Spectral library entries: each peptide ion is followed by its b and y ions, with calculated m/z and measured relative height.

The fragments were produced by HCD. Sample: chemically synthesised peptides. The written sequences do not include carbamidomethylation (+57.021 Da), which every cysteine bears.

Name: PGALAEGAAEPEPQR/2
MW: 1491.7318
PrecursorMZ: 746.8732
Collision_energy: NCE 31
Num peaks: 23
155.081 27 b2
175.119 46 y1
226.119 100 b3
303.178 2 y2
339.203 41 b4
400.230 32 y3
410.240 35 b5
529.273 3 y4
539.282 21 b6
596.304 10 b7
626.326 68 y5
667.341 14 b8
755.368 31 y6
826.405 40 y7
867.421 9 b10
897.442 15 y8
954.464 91 y9
1083.506 56 y10
1093.516 3 b12
1154.544 75 y11
1267.628 16 y12
1338.665 4 y13
1395.686 6 y14

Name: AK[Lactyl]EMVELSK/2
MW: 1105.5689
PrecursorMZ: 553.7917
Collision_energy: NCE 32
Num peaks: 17
147.113 23 y1
234.145 35 y2
272.160 67 b2
288.174 1 y5^2
347.229 17 y3
380.681 2 b6^2
401.203 24 b3
476.271 23 y4
518.273 19 y8^2
532.244 7 b4
575.340 23 y5
706.380 36 y6
760.355 2 b6
835.423 100 y7
873.439 1 b7
960.471 1 b8
1035.539 4 y8

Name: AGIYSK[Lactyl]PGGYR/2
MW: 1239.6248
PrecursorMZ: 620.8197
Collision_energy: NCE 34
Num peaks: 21
129.066 1 b2
175.119 9 y1
242.150 17 b3
275.143 1 y5^2
338.182 2 y2
375.201 4 y6^2
395.204 2 y3
395.211 2 b7^2
405.213 2 b4
418.717 1 y7^2
452.225 4 y4
452.232 4 b9^2
492.245 1 b5
500.248 2 y8^2
549.278 100 y5
692.361 1 b6
749.394 20 y6
836.426 68 y7
999.489 57 y8
1112.573 2 y9
1169.595 1 y10

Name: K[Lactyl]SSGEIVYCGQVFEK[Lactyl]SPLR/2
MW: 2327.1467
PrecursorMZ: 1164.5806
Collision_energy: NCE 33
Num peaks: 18
175.119 31 y1
288.155 40 b2
288.203 4 y2
375.187 27 b3
385.256 43 y3
432.209 8 b4
472.288 55 y4
561.251 57 b5
672.404 45 y5
674.336 29 b6
773.404 16 b7
801.446 39 y6
936.467 4 b8
948.515 71 y7
1047.583 37 y8
1175.642 15 y9
1232.663 100 y10
1953.974 4 y16

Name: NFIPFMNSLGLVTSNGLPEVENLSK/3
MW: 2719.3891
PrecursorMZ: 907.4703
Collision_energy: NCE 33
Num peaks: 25
147.113 3 y1
234.145 11 y2
262.119 58 b2
345.195 1 y6^2
347.229 3 y3
375.203 58 b3
458.243 14 y8^2
461.272 14 y4
590.314 14 y5
689.383 13 y6
750.364 2 b6
818.425 6 y7
915.478 100 y8
951.439 2 b8
1028.562 5 y9
1064.523 1 b9
1085.584 13 y10
1121.545 4 b10
1199.627 9 y11
1234.629 2 b11
1286.659 9 y12
1333.697 1 b12
1387.706 13 y13
1486.775 5 y14
1656.880 3 y16

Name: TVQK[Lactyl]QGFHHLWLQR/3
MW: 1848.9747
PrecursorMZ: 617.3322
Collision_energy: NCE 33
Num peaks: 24
175.119 67 y1
201.123 77 b2
303.178 23 y2
329.182 54 b3
358.216 6 y5^2
416.262 36 y3
426.746 24 y6^2
495.275 26 y7^2
529.298 8 b4
568.286 4 b9^2
568.809 5 y8^2
597.320 51 y9^2
602.341 96 y4
661.349 28 y10^2
714.378 4 b6
715.425 86 y5
761.407 100 y11^2
825.437 69 y12^2
852.484 96 y6
874.971 8 y13^2
989.543 42 y7
1136.611 10 y8
1193.633 36 y9
1321.691 26 y10

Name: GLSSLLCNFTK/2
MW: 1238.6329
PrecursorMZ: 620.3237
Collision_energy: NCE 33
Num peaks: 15
147.113 15 y1
171.113 54 b2
248.160 18 y2
258.145 16 b3
345.177 4 b4
391.697 3 y6^2
395.229 23 y3
448.239 3 y7^2
458.261 3 b5
509.272 25 y4
669.302 73 y5
782.387 100 y6
895.471 37 y7
982.503 35 y8
1069.535 56 y9

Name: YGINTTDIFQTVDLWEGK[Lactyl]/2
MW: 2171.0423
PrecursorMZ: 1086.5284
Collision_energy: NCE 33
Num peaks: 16
221.092 100 b2
334.176 74 b3
448.219 70 b4
549.267 28 b5
591.277 62 y4
650.314 11 b6
704.361 47 y5
765.341 82 b7
819.388 35 y6
878.425 35 b8
1019.504 18 y8
1025.494 21 b9
1153.552 18 b10
1254.600 10 b11
1294.631 16 y10
1468.695 16 b13

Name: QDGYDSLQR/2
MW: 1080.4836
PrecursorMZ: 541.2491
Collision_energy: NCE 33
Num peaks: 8
175.119 100 y1
244.093 12 b2
301.114 8 b3
303.178 4 y2
416.262 2 y3
503.294 10 y4
618.321 9 y5
838.405 5 y7

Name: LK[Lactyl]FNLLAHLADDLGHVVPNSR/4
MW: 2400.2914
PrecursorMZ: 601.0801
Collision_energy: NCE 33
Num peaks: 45
175.119 11 y1
262.151 3 y2
314.207 45 b2
404.725 26 y7^2
433.236 11 y8^2
461.276 3 b3
473.247 100 y4
475.258 4 b12^3
489.778 17 y9^2
505.295 6 b8^2
510.599 12 y14^3
534.278 7 y15^3
547.291 5 y10^2
571.973 6 y16^3
572.315 84 y5
575.319 13 b4
577.646 4 b15^3
604.805 4 y11^2
609.667 8 y17^3
610.668 2 b16^3
640.323 21 y12^2
647.682 8 y18^3
671.383 69 y6
688.403 7 b5
696.704 27 y19^3
696.865 26 y13^2
712.383 6 b12^2
763.410 14 y20^3
765.395 33 y14^2
797.435 2 b14^2
800.913 32 y15^2
808.442 10 y7
857.455 14 y16^2
865.464 18 y8
913.997 4 y17^2
915.499 2 b16^2
971.019 6 y18^2
978.548 6 y9
1009.583 2 b8
1044.553 2 y19^2
1093.575 5 y10
1208.602 5 y11
1279.639 14 y12
1392.723 9 y13
1423.758 3 b12

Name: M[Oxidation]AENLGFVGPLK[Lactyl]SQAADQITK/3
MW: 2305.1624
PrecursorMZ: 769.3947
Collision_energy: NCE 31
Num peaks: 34
147.113 30 y1
219.080 19 b2
248.160 25 y2
338.187 8 y6^2
348.122 13 b3
361.245 17 y3
437.735 3 y8^2
462.165 11 b4
481.251 12 y9^2
489.303 5 y4
575.249 25 b5
581.309 2 y10^2
604.330 26 y5
632.271 17 b6
637.851 2 y11^2
673.345 16 b12^2
675.367 42 y6
686.378 13 y12^2
714.888 13 y13^2
746.404 30 y7
779.339 28 b7
816.409 1 b15^2
837.957 1 y15^2
874.463 21 y8
878.408 14 b8
923.009 4 y17^2
935.429 14 b9
961.495 100 y9
1145.566 9 b11
1161.611 39 y10
1274.695 4 y11
1371.748 8 y12
1428.769 5 y13
1432.714 3 b13